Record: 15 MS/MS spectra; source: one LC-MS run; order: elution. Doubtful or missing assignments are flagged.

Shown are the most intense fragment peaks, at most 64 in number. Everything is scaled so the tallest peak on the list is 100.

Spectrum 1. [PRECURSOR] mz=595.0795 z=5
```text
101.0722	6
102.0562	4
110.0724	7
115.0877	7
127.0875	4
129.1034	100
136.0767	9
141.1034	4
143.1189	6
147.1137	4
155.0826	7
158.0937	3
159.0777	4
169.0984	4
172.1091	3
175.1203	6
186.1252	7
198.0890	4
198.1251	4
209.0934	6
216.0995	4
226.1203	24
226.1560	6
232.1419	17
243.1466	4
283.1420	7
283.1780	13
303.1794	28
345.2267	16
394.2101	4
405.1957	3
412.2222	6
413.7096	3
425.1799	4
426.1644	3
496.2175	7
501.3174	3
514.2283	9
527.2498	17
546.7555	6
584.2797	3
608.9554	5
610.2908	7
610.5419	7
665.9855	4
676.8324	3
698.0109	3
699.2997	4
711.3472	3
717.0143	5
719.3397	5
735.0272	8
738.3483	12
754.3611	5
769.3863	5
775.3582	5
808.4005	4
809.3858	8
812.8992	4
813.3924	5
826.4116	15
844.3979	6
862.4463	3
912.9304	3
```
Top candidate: QSTGSAPQGPAYHGVNRTDEM(ox)LHTDQR via the M+2 peak - more likely than not or QSTGSAPQ(deam)GPAYHGVNRTDEM(ox)LHTDQR via the M+1 peak - less likely
Identified fragments (best match):
303.1794 y2
226.1203 internal GPA
738.3483 y19^3
136.0767 imm(Y)
514.2283 b6-H2O
110.0724 imm(H)
283.1420 internal PQG
101.0722 a1
175.1203 y1
844.3979 y14^2
719.3397 y18^3
608.9554 y15^3
813.3924 y21^3
198.0890 b2-H2O
102.0562 imm(E)
216.0995 b2
912.9304 y15^2
158.0937 y1-NH3

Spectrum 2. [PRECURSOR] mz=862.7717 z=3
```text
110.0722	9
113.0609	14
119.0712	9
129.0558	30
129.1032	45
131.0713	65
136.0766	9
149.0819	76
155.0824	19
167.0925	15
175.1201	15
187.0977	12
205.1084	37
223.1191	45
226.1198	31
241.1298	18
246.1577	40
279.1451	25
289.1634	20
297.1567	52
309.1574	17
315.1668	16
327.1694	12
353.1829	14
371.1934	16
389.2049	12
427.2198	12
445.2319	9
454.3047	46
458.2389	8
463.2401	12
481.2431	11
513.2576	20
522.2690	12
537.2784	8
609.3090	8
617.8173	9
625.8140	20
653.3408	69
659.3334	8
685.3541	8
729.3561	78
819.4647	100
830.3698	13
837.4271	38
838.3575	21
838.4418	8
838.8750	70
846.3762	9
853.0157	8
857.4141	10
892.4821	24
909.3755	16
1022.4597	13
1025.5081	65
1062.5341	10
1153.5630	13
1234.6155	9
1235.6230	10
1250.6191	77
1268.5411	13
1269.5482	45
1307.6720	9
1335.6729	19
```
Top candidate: VRGGAPDPSPGATATPGAPAQPSSPDAR via the M+1 peak - highly likely
Identified fragments:
729.3561 y7
1250.6191 y13
653.3408 b7
1025.5081 y10
297.1567 internal PAQ
246.1577 y2
837.4271 b9
226.1198 internal GAP
513.2576 y10^2
625.8140 y13^2
1335.6729 b15
371.1934 internal TATP
175.1201 y1
1153.5630 y12
522.2690 internal PGAPAQ
327.1694 internal PGAT
481.2431 internal PAQPS
1062.5341 b12
1235.6230 b14 13C
857.4141 y8
1307.6720 a15
617.8173 b14^2
1234.6155 b14
609.3090 b14-NH3^2
659.3334 b15-H2O^2
458.2389 y4

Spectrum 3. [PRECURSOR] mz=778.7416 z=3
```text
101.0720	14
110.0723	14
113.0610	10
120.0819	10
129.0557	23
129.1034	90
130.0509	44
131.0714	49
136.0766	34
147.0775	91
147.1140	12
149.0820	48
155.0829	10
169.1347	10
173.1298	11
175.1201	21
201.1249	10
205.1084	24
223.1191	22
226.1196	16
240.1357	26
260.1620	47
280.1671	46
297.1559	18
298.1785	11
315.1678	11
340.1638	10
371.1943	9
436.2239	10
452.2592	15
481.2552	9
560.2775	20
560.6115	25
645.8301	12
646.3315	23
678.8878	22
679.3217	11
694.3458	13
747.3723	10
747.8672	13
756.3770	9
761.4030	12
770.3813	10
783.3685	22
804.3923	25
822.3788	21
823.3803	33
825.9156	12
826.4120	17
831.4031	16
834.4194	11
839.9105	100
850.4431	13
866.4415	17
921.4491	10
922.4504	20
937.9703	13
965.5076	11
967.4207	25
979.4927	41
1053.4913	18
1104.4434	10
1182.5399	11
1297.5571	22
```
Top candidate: IPQNPSPHTHQQQNAPVTVIQ - highly likely
Identified fragments:
839.9105 b15^2
147.0775 y1
260.1620 y2
280.1671 internal PVT-H2O
130.0509 y1-NH3
979.4927 b18-H2O^2
804.3923 b14^2
831.4031 b15-NH3^2
110.0723 imm(H)
101.0720 imm(Q)
937.9703 b17^2
747.8672 b13^2 13C
298.1785 internal PVT
436.2239 b8^2
340.1638 internal PQN
747.3723 b13^2

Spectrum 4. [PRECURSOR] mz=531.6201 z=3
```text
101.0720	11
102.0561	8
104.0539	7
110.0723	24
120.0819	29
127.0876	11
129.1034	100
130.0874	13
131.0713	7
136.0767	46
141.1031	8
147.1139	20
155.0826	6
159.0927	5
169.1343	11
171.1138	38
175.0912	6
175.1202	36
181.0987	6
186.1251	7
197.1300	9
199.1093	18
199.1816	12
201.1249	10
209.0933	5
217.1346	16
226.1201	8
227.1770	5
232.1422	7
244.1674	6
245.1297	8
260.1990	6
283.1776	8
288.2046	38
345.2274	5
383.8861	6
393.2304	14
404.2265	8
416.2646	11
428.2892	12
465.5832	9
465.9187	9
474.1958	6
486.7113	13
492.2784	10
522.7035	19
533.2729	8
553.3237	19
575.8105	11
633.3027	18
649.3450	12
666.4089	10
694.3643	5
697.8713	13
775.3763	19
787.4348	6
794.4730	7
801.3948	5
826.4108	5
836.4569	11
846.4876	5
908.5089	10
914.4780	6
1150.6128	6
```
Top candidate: PTPFNQNQLHQLR - almost certain
Identified fragments:
288.2046 y2
171.1138 a2
175.1202 y1
120.0819 imm(F)
110.0723 imm(H)
553.3237 y4
199.1093 b2
697.8713 y11^2
649.3450 y10^2
575.8105 y9^2
416.2646 y3
101.0720 imm(Q)
666.4089 y5
908.5089 y7
465.9187 y11^3 13C
465.5832 y11^3
794.4730 y6
1150.6128 y9
181.0987 b2-H2O

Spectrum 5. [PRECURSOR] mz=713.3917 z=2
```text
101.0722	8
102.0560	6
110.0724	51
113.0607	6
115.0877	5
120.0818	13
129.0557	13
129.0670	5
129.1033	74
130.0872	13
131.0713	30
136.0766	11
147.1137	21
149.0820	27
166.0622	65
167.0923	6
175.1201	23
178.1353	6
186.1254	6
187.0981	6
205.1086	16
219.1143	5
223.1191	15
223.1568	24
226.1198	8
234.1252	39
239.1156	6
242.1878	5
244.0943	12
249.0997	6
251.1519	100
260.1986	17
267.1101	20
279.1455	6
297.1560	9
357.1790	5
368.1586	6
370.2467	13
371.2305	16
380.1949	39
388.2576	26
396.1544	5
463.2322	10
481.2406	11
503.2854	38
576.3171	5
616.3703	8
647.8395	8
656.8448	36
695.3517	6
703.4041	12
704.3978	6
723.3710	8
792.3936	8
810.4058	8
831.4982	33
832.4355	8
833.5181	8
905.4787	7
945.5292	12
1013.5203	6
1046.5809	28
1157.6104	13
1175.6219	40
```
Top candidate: IHETIESIN(deam)QLK - almost certain
Identified fragments:
251.1519 b2
129.1033 y1-H2O
110.0724 imm(H)
1175.6219 y10
380.1949 b3
503.2854 y4
656.8448 y11^2
1046.5809 y9
388.2576 y3
223.1568 a2
147.1137 y1
267.1101 internal HE
260.1986 y2
371.2305 y3-NH3
370.2467 y3-H2O
130.0872 y1-NH3
1157.6104 y10-H2O
945.5292 y8
244.0943 internal N(deam)Q
703.4041 y6
481.2406 b4
463.2322 b4-H2O
101.0722 imm(Q)
723.3710 b6
616.3703 y5
810.4058 b7
647.8395 y11-H2O^2
792.3936 b7-H2O
905.4787 b8-H2O
239.1156 internal HE-CO
368.1586 internal HET
102.0560 imm(E)
249.0997 internal HE-H2O
576.3171 b5-H2O
242.1878 y2-H2O
357.1790 internal IN(deam)Q

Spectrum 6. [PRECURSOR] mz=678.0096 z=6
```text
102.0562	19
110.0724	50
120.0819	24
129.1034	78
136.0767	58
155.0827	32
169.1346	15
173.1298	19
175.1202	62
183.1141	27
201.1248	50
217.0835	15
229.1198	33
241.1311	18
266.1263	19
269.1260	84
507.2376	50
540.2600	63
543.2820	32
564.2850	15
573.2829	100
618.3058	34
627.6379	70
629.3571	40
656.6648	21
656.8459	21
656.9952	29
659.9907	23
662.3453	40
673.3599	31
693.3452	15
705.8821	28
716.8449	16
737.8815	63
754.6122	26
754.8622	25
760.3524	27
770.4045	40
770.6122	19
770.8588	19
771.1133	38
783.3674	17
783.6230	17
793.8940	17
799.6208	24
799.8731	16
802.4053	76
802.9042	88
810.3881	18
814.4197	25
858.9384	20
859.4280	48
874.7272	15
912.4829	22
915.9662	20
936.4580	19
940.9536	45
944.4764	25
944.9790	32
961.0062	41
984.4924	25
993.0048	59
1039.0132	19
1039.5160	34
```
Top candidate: HQGTVTEDKNNASHVVYPVPGNLEEEEWVRPVM(ox)KR via the M+2 peak - highly likely
Identified fragments:
573.2829 b16^3
802.9042 y12^2 13C
269.1260 internal PGN
802.4053 y12^2
627.6379 b17^3
540.2600 b15^3
737.8815 y11^2
175.1202 y1
993.0048 y16^2
136.0767 imm(Y)
110.0724 imm(H)
507.2376 b14^3
201.1248 internal TV
859.4280 b16^2
940.9536 b17^2
961.0062 y16-CH4SO^2
770.4045 y12-CH4SO^2
662.3453 y16^3
1039.5160 b19^2 13C
155.0827 internal PG
944.9790 y15^2 13C
673.3599 y10^2
705.8821 y11-CH4SO^2
760.3524 b14^2
183.1141 internal TV-H2O
944.4764 y15^2
659.9907 b18^3
912.4829 y15-CH4SO^2
915.9662 y14^2
858.9384 y13^2
173.1298 internal TV-CO
1039.0132 b19^2
102.0562 imm(E)
266.1263 b2
793.8940 y12-NH3^2

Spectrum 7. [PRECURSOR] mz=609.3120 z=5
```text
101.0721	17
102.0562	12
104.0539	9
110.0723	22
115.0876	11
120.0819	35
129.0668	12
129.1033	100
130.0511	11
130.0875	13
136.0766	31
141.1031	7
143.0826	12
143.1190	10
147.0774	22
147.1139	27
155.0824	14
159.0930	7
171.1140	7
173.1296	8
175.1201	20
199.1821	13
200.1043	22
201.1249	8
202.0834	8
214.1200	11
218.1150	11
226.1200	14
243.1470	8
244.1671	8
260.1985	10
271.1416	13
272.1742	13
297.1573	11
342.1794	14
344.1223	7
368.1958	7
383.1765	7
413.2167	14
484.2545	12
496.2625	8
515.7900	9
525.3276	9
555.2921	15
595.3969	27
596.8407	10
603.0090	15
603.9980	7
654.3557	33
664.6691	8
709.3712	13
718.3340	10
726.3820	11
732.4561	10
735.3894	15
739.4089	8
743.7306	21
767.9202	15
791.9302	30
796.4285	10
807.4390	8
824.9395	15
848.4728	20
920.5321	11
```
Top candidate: GAAAAAAAPGPMLGGGGDGGGGLN(deam)SVHHHPLLPR via the M+1 peak - highly likely
Identified fragments:
654.3557 y11^2
595.3969 y5
110.0723 imm(H)
200.1043 b3
175.1201 y1
101.0721 a2
767.9202 y14^2
555.2921 b8
824.9395 y16^2
226.1200 internal APG
413.2167 b6
342.1794 b5
271.1416 b4
272.1742 y2
709.3712 b10
484.2545 b7
129.0668 b2
297.1573 internal AAPG
214.1200 internal AAA
596.8407 y10^2
796.4285 y15^2
732.4561 y6
104.0539 imm(M)
739.4089 y13^2
496.2625 internal PGPML
243.1470 a4
664.6691 y21^3
383.1765 internal PGPM

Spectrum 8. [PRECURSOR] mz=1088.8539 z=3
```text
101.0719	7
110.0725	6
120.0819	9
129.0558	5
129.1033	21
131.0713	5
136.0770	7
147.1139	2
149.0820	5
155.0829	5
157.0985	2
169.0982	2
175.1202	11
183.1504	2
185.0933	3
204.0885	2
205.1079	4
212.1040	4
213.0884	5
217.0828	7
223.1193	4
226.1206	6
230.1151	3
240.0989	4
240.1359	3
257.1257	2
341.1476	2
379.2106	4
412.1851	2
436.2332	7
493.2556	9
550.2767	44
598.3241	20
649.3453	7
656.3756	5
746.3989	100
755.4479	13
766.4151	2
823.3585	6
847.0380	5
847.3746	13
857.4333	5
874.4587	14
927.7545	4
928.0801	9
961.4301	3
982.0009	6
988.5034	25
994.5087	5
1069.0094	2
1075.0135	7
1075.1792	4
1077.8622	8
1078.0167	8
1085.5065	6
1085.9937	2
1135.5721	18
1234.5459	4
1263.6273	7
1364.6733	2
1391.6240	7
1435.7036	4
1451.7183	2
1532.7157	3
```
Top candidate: VKQQTAVSETFSESSSDSTQFNQPVGGGGFR via the M+2 peak - almost certain
Identified fragments:
746.3989 y8
550.2767 y6
988.5034 y10
129.1033 internal VG-CO
1135.5721 y11
874.4587 y9
755.4479 b7
175.1202 y1
120.0819 imm(F)
493.2556 y5
101.0719 imm(Q)
217.0828 internal SE
436.2332 y4
1263.6273 y12
649.3453 y7
226.1206 internal QP
656.3756 b6
857.4333 y9-NH3
379.2106 y3
212.1040 internal QT-H2O
1435.7036 b13
230.1151 internal QT
1451.7183 y14
157.0985 internal VG
1364.6733 y13
257.1257 internal QQ

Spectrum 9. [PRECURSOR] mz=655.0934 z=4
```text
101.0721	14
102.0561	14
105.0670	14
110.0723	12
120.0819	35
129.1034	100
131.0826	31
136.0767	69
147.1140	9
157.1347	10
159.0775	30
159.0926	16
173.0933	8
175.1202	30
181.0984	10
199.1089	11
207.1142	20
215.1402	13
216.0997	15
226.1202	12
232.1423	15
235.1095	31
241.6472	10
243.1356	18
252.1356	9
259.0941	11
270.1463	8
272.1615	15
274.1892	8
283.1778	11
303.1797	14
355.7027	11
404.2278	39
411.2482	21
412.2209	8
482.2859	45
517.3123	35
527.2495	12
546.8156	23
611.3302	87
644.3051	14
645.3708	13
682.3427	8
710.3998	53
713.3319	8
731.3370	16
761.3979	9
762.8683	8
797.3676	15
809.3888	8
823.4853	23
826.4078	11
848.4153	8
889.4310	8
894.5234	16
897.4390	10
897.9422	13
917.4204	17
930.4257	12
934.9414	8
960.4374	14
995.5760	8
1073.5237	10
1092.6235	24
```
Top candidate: SALEEFSKM(ox)KEEVPTALVEAHVR via the M+1 peak - almost certain
Identified fragments:
611.3302 y5
710.3998 y6
482.2859 y4
120.0819 imm(F)
235.1095 internal FS
131.0826 a2
175.1202 y1
159.0775 b2
1092.6235 y10
546.8156 y10^2
823.4853 y7
411.2482 y3
207.1142 internal FS-CO
243.1356 internal LE
894.5234 y8
272.1615 b3
102.0561 imm(E)
897.9422 b16^2 13C
215.1402 internal LE-CO
110.0723 imm(H)
259.0941 internal EE
199.1089 internal PT
355.7027 y6^2
181.0984 internal PT-H2O
897.4390 b16^2
241.6472 y4^2
252.1356 internal PTA-H2O
713.3319 b12^2
762.8683 b13^2
173.0933 internal TA
270.1463 internal PTA
274.1892 y2
995.5760 y9

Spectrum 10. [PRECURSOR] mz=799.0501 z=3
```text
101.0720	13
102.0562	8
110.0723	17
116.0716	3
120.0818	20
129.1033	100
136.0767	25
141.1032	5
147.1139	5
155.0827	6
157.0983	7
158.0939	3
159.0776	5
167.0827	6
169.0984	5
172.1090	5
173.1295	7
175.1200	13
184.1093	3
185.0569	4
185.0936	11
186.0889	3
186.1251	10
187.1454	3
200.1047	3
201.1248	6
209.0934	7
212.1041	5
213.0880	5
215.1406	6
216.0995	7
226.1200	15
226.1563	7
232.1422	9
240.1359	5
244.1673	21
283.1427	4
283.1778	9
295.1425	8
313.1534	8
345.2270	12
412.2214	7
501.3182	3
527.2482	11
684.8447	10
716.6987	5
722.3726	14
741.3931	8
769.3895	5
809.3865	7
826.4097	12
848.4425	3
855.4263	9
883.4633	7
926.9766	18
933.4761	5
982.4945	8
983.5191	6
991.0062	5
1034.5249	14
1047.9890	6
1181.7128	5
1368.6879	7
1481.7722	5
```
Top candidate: DDPSQSANVLGEAQKLN(-nh3)DSQAPK - less likely or DDPSQSANVLGEAQKLNDSQ(-nh3)APK - less likely
Identified fragments (best match):
129.1033 y1-H2O
244.1673 y2
926.9766 y18^2
1034.5249 y20^2
722.3726 y21^3
101.0720 imm(Q)
684.8447 y13^2
855.4263 y8
741.3931 y14^2
102.0562 imm(E)
295.1425 internal PSQ-H2O
982.4945 y19-NH3^2
313.1534 internal PSQ
883.4633 y17^2
226.1563 y2-H2O
1368.6879 y13
983.5191 y9
147.1139 y1
991.0062 y19^2
1481.7722 y14

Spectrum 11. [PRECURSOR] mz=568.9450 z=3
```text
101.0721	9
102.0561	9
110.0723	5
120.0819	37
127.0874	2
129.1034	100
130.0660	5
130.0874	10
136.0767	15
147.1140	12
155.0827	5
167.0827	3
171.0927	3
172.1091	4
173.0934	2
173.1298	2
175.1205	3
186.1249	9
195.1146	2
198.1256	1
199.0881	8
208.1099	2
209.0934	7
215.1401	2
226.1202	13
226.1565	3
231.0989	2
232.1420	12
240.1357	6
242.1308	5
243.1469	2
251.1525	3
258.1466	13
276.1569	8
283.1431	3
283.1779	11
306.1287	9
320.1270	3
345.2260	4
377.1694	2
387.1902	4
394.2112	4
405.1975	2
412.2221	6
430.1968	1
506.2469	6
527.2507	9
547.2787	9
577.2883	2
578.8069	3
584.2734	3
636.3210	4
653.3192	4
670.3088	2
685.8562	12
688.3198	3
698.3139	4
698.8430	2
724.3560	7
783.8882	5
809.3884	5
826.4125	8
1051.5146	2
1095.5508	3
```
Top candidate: M(ox)WVDRYLAFTEEK via the M+1 peak - highly likely
Identified fragments:
129.1034 y1-H2O
120.0819 imm(F)
136.0767 imm(Y)
258.1466 y2-H2O
685.8562 y11^2
147.1140 y1
130.0874 y1-NH3
102.0561 imm(E)
547.2787 prec-CH4SO^3
306.1287 a2
276.1569 y2
724.3560 y6
506.2469 y4
636.3210 y10^2
387.1902 y3-H2O
653.3192 y5
578.8069 y9^2
405.1975 y3
1051.5146 b8

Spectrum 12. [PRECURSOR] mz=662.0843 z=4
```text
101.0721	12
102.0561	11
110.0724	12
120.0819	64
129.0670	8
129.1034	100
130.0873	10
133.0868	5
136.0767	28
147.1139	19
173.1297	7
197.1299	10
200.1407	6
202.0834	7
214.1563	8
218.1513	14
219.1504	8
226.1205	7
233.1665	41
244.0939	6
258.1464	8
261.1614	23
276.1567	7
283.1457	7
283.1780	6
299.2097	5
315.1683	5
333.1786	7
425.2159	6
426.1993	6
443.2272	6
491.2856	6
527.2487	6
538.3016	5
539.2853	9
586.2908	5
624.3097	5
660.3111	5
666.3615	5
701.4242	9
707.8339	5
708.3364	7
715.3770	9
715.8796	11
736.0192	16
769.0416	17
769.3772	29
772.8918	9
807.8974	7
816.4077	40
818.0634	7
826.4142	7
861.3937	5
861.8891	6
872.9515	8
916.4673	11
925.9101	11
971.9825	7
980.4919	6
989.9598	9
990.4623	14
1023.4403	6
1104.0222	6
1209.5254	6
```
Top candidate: RAYTSEDEAWKSYLENPLTAATK via the M+1 peak - more likely than not
Identified fragments:
129.1034 y1-H2O
136.0767 imm(Y)
147.1139 y1
102.0561 imm(E)
130.0873 y1-NH3
701.4242 y7
708.3364 b6
491.2856 y5
1209.5254 b10
1023.4403 b9
660.3111 b11-H2O^2

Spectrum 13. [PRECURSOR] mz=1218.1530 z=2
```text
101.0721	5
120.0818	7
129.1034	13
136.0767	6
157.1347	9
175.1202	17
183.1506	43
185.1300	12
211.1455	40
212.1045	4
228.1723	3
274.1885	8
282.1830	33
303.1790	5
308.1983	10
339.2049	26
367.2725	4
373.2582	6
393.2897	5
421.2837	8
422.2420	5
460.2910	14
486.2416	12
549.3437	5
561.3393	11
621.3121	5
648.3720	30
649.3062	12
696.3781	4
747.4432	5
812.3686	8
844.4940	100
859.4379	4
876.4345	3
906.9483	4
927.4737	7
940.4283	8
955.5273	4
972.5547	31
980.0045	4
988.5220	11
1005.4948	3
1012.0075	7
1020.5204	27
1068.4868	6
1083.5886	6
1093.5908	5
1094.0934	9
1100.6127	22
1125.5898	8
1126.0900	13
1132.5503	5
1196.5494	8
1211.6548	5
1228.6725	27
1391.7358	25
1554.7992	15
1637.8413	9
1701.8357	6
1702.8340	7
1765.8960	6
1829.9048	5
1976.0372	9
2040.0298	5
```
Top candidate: AIPLPIQM(ox)YYQQQPVSTSVVR via the M+1 peak - almost certain
Identified fragments:
844.4940 y8
183.1506 internal IP-CO
211.1455 internal IP
282.1830 b3
972.5547 y9
648.3720 y6
1020.5204 y17^2
1228.6725 y11
339.2049 internal PIQ
1391.7358 y12
1100.6127 y10
175.1202 y1
1554.7992 y13
460.2910 y4
1126.0900 y19^2 13C
185.1300 b2
486.2416 internal PIQM(ox)
649.3062 internal PIQM(ox)Y
561.3393 y5
988.5220 y17-CH4SO^2
308.1983 internal PLP
1094.0934 y19-CH4SO^2 13C
1976.0372 y17-CH4SO
157.1347 a2
1637.8413 y14-CH4SO
274.1885 y2
421.2837 internal IPLP
1125.5898 y19^2
812.3686 internal PIQM(ox)YY
1702.8340 y14 13C
1012.0075 y17-NH3^2
1701.8357 y14
136.0767 imm(Y)
1083.5886 y10-NH3
1765.8960 y15-CH4SO
373.2582 y3
1829.9048 y15
101.0721 imm(Q)
2040.0298 y17
549.3437 internal PLPIQ
1211.6548 y11-NH3
1093.5908 y19-CH4SO^2
747.4432 y7
955.5273 y9-NH3
696.3781 y12^2

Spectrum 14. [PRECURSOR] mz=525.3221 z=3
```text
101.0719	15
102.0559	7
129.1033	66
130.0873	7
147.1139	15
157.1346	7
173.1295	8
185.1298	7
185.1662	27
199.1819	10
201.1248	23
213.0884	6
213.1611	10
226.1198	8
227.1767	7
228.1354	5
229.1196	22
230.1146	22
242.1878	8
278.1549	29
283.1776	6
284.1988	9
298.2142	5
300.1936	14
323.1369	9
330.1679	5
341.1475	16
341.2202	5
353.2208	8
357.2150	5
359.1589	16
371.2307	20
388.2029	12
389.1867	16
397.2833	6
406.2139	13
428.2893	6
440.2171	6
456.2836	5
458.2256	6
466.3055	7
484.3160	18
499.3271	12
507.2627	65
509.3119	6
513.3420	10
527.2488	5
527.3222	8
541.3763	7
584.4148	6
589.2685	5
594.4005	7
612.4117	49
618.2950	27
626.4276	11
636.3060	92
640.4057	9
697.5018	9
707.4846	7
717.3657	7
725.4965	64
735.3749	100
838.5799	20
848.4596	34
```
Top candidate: IKSLVALLVETQMK via the M+1 peak - almost certain
Identified fragments:
735.3749 y6
636.3060 y5
129.1033 y1-H2O
507.2627 y4
725.4965 b7
612.4117 b6
848.4596 y7
278.1549 y2
618.2950 y5-H2O
185.1662 internal LV-CO
201.1248 internal SL
230.1146 internal TQ
229.1196 internal VE
838.5799 b8
371.2307 internal SLVA
389.1867 y3-NH3
341.1475 internal ETQ-H2O
359.1589 internal ETQ
101.0719 imm(Q)
147.1139 y1
300.1936 internal SLV
406.2139 y3
388.2029 y3-H2O
199.1819 internal LL-CO
213.1611 internal LV
284.1988 internal LVA
697.5018 a7
173.1295 internal SL-CO
242.1878 b2
130.0873 y1-NH3
157.1346 internal AL-CO
185.1298 internal AL
707.4846 b7-H2O
102.0559 imm(E)
717.3657 y6-H2O
227.1767 internal LL
594.4005 b6-H2O
541.3763 b5
428.2893 internal KSLV
397.2833 internal LVAL
458.2256 internal VETQ
584.4148 a6
298.2142 internal ALL
330.1679 internal VET

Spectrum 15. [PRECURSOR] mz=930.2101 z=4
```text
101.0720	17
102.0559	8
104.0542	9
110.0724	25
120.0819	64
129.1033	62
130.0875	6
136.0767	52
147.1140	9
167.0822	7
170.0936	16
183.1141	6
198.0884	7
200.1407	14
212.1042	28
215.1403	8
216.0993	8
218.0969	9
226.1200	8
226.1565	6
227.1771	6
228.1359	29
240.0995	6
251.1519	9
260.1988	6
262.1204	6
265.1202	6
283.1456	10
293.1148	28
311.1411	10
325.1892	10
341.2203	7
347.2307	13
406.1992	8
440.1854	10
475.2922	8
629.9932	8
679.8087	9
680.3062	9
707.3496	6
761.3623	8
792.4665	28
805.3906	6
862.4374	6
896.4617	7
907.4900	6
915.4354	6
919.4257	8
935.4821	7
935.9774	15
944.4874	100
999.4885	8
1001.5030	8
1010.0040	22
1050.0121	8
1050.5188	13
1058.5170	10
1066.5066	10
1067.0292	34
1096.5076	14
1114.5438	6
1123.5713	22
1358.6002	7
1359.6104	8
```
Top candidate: FNKDQQSAFYEILNMPNLNEEQRN(deam)GFIQSLK via the M+1 peak - highly likely
Identified fragments:
944.4874 y16^2
120.0819 imm(F)
129.1033 y1-H2O
136.0767 imm(Y)
1067.0292 y18^2
228.1359 internal LN
792.4665 y7
293.1148 internal YE
212.1042 internal PN
1123.5713 y19^2
1010.0040 y17^2
101.0720 imm(Q)
935.9774 y16-NH3^2
200.1407 internal LN-CO
347.2307 y3
311.1411 internal FY
1058.5170 y18-NH3^2
440.1854 internal FYE
283.1456 internal FY-CO
1066.5066 b9
325.1892 internal PNL
147.1140 y1
104.0542 imm(M)
680.3062 b11^2 13C
679.8087 b11^2
406.1992 internal YEI
919.4257 b8
761.3623 b6
102.0559 imm(E)
629.9932 y16^3
1001.5030 y17-NH3^2
1359.6104 b11 13C
216.0993 internal QS
475.2922 y4
341.2203 internal ILN
198.0884 internal QS-H2O
935.4821 y16-H2O^2
1358.6002 b11
130.0875 y1-NH3
227.1771 internal IL
907.4900 y8
915.4354 b15^2
262.1204 b2
260.1988 y2
265.1202 internal YE-CO

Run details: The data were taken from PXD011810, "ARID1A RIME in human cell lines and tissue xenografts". The biological source of the sample is Homo sapiens. The study identifies chromatin-bound proteins interacting with ARID1A, BRG1 and estrogen receptor alpha in MCF7 breast cancer cells, and with estrogen receptor alpha in ER-positive patient-derived xenografts, using RIME (rapid immunoprecipitation mass spectrometry of endogenous proteins). IgG pull-downs serve as controls, and xenograft samples were quantified by TMT-multiplexed qPLEX-RIME. Recorded for this sample: treatment: BRG1 immunoprecipitation; extract: chromatin-bound proteins (RIME); method: Q Exactive HF, data-dependent MS2, label-free. Enzyme: trypsin. MS2 fragmentation method: HCD.